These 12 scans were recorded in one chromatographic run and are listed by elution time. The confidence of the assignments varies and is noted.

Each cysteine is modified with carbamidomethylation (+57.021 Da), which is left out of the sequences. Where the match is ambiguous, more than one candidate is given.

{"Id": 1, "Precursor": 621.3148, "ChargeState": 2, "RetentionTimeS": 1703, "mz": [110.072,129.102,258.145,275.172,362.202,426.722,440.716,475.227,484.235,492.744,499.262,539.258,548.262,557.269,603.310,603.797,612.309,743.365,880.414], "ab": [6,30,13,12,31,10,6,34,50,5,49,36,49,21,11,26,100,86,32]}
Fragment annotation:
* 612.309 = p-H2O++
* 743.365 = b7+
* 484.235 = b9++
* 548.262 = b10++
* 499.262 = y4+
* 539.258 = b10-H2O++
* 475.227 = b9-H2O++
* 362.202 = y3+
* 129.102 = a2+
* 258.145 = y2-NH3+
* 275.172 = y2+
* 440.716 = b8++
* 110.072 = imm. H
Putative peptide: GVRDVTDHSQK, probability 0.90
Bond coverage: 4 of 10; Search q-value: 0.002; Residues the ladder does not order: G1-D7

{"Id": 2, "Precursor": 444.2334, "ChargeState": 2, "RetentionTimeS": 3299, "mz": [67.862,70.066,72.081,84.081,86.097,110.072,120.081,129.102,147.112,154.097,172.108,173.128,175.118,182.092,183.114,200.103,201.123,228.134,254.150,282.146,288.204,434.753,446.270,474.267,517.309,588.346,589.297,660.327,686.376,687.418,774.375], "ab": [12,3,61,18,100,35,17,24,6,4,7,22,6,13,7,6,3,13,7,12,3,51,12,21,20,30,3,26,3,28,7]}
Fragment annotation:
* 86.097 = imm. L/I
* 660.327 = y6+
* 474.267 = y4+
* 228.134 = b2+
* 282.146 = b3-NH3+
* 774.375 = y7+
* 175.118 = y1+
* 288.204 = y2+
* 589.297 = y5+
Putative peptide: LNADGELR, probability 0.99
Bond coverage: 6 of 7; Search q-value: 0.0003; Residues the ladder does not order: G5-E6

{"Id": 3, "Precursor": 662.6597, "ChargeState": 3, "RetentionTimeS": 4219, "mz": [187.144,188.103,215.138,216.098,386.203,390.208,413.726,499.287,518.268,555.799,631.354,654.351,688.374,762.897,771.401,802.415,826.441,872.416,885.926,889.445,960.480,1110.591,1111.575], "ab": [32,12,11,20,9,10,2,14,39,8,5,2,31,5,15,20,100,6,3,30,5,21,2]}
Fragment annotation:
* 518.268 = y4+
* 688.374 = y6+
* 889.445 = y8+
* 216.098 = b2+
* 802.415 = y7+
* 771.401 = y14++
* 188.103 = a2+
* 390.208 = y3+
* 872.416 = y8-NH3+
* 631.354 = y5+
* 960.480 = y9+
* 762.897 = y14-NH3++
* 885.926 = y16++
Putative peptide: NTNDPIKNEASNGLQNTR, probability 0.99
Bond coverage: 9 of 17; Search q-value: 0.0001; Residues the ladder does not order: N1-T2, N3-D4, P5-E9, N16-R18

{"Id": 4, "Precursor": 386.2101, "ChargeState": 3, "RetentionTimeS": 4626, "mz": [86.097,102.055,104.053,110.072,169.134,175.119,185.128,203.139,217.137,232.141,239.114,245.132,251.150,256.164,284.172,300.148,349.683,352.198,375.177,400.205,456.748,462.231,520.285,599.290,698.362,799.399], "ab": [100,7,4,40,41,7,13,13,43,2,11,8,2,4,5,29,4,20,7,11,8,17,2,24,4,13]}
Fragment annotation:
* 86.097 = imm. L/I
* 217.137 = a2+
* 110.072 = imm. H
* 300.148 = y5++
* 599.290 = y5+
* 462.231 = y4+
* 799.399 = y7+
* 400.205 = y7++
* 239.114 = HT internal
* 456.748 = y8++
* 245.132 = b2+
* 175.119 = y1+
* 102.055 = imm. E
* 104.053 = imm. M
* 349.683 = y6++
* 698.362 = y6+
* 232.141 = y2+
Putative peptide: IMLTVHTEGR, probability 0.99
Bond coverage: 7 of 9; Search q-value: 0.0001; Residues the ladder does not order: I1-M2, T7-E8

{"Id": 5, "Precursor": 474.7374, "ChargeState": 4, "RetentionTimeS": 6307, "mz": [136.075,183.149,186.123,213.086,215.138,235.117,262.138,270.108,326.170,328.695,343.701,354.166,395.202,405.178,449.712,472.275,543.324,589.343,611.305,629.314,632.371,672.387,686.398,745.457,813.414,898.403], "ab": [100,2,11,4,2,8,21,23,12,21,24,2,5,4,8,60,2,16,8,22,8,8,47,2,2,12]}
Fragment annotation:
* 136.075 = imm. Y
* 472.275 = y4+
* 270.108 = PDG internal
* 629.314 = b6+
* 262.138 = y2+
* 898.403 = b9+
* 326.170 = PLD internal
* 449.712 = b9++
* 672.387 = y6+
* 611.305 = b6-H2O+
* 235.117 = b2+
* 395.202 = HSAV internal
* 213.086 = PD internal
* 354.166 = b3-H2O+
Putative peptide: HPHSAVPDGYYTVPLDK, probability 0.90
Bond coverage: 6 of 16; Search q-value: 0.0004; Residues the ladder does not order: H1-P2, H3-V6, P7-G9, T12-V13, P14-L15, D16-K17

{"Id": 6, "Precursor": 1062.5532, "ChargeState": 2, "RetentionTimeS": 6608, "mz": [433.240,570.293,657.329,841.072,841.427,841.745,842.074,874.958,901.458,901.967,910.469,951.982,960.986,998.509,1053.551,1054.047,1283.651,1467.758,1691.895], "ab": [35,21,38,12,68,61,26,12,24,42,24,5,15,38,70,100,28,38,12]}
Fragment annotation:
* 1054.047 = p-NH3++
* 1053.551 = p-H2O++
* 901.967 = b18-NH3++
* 657.329 = y7+
* 1467.758 = b14+
* 433.240 = y5+
* 1283.651 = b12+
* 901.458 = b18-H2O++
* 910.469 = b18++
* 570.293 = y6+
* 960.986 = b19++
* 874.958 = b17++
* 1691.895 = b16+
* 951.982 = b19-H2O++
Putative peptide: RLIEIANETGADAISHGATGK, probability 0.90
Bond coverage: 7 of 20; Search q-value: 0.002; Residues the ladder does not order: R1-D12, A13-I14, G20-K21

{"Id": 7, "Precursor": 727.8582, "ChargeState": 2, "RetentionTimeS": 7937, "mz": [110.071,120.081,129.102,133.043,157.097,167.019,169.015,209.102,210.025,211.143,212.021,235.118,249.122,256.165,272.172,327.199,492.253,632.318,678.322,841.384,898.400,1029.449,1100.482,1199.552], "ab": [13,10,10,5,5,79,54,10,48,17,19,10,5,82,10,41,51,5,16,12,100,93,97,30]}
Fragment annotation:
* 898.400 = y8+
* 1100.482 = y10+
* 1029.449 = y9+
* 256.165 = b3+
* 492.253 = y4+
* 1199.552 = y11+
* 678.322 = y6+
* 841.384 = y7+
* 272.172 = y2+
* 129.102 = a2+
* 157.097 = b2+
Putative peptide: VGVVAMGYADGYPR, probability 0.99
Bond coverage: 9 of 13; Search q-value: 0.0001; Residues the ladder does not order: V1-G2, A9-D10, G11-Y12, P13-R14

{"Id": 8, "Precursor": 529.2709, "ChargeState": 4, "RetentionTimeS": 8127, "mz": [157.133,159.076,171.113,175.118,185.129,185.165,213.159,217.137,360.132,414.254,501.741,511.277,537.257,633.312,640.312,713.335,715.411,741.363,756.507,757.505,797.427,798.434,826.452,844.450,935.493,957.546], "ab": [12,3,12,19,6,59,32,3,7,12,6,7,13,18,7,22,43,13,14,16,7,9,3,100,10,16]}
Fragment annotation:
* 175.118 = y1+
* 741.363 = y6+
* 537.257 = y9++
* 640.312 = y5+
* 511.277 = y4+
* 501.741 = y8++
Putative peptide: AKLAESEQALANFTEQHAR, probability 0.90
Bond coverage: 6 of 18; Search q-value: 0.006; Residues the ladder does not order: A1-L10, N12-F13, Q16-A18

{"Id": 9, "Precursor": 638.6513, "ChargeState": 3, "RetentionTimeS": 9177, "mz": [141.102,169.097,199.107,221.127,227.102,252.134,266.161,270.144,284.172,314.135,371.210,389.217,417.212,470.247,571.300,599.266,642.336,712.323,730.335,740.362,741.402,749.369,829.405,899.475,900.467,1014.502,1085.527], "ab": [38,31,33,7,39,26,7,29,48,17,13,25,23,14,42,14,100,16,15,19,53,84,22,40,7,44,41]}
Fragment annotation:
* 642.336 = y5+
* 749.369 = y14++
* 741.402 = y6+
* 284.172 = y2+
* 1014.502 = y9+
* 571.300 = y4+
* 1085.527 = y10+
* 899.475 = y8+
* 227.102 = PE internal
* 141.102 = a2+
* 199.107 = PT internal
* 169.097 = b2+
* 270.144 = b3+
* 252.134 = b3-H2O+
* 389.217 = a4+
* 417.212 = b4+
* 829.405 = b8+
* 740.362 = y14-H2O++
* 314.135 = PES internal
* 712.323 = b7-H2O+
* 730.335 = b7+
* 599.266 = PESVAD internal
* 470.247 = y3+
* 371.210 = y6++
* 266.161 = y2-H2O+
Putative peptide: APTFPESVADGTVATWHK, probability 0.99
Bond coverage: 12 of 17; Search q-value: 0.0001; Residues the ladder does not order: A1-P2, P5-S7, G11-T12, H17-K18

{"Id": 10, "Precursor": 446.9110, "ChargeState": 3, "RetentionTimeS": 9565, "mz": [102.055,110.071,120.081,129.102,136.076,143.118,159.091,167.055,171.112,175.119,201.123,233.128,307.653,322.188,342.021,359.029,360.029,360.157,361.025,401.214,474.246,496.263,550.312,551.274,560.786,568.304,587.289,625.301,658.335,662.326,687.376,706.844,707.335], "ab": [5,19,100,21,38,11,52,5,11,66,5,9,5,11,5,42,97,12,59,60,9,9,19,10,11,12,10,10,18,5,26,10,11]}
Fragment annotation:
* 175.119 = y1+
* 401.214 = y3+
* 159.091 = imm. W
* 658.335 = y5+
* 568.304 = b6+
* 171.112 = a2+
* 587.289 = y4+
* 551.274 = b6-NH3+
* 102.055 = imm. E
Putative peptide: TPIANALAWPER, probability 0.90
Bond coverage: 5 of 11; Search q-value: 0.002; Residues the ladder does not order: T1-A6, P10-E11

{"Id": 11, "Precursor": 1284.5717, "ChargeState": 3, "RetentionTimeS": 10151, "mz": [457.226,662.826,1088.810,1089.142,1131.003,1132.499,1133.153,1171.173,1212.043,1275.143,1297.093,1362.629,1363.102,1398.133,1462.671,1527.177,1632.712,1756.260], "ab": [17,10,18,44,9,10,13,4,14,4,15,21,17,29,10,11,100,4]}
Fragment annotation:
* 1632.712 = y27++
* 1398.133 = y23++
* 1362.629 = y22++
* 457.226 = b4+
* 1297.093 = y21++
* 1212.043 = y19++
* 662.826 = y11++
Putative peptide: LVEDMPDEQAMGLYYHEEYVDMCRGPHVPNTR, probability 0.60 / something else, probability 0.40

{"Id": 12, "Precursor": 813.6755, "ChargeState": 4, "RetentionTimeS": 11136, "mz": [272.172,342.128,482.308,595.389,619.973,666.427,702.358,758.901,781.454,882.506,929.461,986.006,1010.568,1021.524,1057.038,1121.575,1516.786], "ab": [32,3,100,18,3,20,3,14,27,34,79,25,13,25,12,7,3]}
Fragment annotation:
* 482.308 = y4+
* 929.461 = b17++
* 882.506 = y8+
* 272.172 = y2+
* 781.454 = y7+
* 986.006 = b18++
* 1021.524 = b19++
* 666.427 = y6+
* 595.389 = y5+
* 758.901 = b14++
* 1010.568 = y9+
* 1057.038 = b20++
* 1121.575 = b21++
* 342.128 = PED internal
* 1516.786 = b14+
* 619.973 = b17+++
* 702.358 = b13++
Putative peptide: LAEEEKPGAVHLELPEDIAAEQTDALPIPR, probability 0.90
Bond coverage: 13 of 29; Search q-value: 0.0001; Residues the ladder does not order: L1-E13, P15-D17, P27-I28, P29-R30

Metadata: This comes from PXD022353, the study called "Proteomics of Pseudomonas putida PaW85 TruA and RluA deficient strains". The analysed material came from Pseudomonas putida KT2440. Protein digestion was performed with trypsin. Instrument = LTQ Orbitrap XL.